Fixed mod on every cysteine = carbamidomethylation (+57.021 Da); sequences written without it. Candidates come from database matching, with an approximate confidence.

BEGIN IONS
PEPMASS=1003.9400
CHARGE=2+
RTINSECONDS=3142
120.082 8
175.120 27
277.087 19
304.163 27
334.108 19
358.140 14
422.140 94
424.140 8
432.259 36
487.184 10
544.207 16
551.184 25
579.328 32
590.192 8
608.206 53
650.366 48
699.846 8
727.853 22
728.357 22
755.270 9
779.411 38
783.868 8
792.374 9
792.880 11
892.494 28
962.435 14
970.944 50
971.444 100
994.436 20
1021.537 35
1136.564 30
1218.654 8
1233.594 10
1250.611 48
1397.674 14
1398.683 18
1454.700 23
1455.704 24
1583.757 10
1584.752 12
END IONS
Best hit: Q(deam)YMEGFNDELEAFKER
Match probability: 65%
Not ruled out: QYMEGFNDELEAFKER at M+1, 25%
Neutral mass: 2005.865 Da
Interpreted peaks (best match): immonium F 120.082, y1 175.120, y2 304.163, y3 432.259, y4 579.328, y5 650.366, y12(2+) 727.853, y12(2+) isotope 728.357, y6 779.411, y13-17(2+) 783.868, y13(2+) 792.374, y13(2+) isotope 792.880, y7 892.494, y8 1021.537, y9 1136.564, y10 1250.611, y11 1397.674, y11 isotope 1398.683, y12 1454.700, y12 isotope 1455.704, y13 1583.757, y13 isotope 1584.752

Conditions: The biological material was derived from Homo sapiens. Protein digestion was performed with trypsin. Ions fragmented via HCD.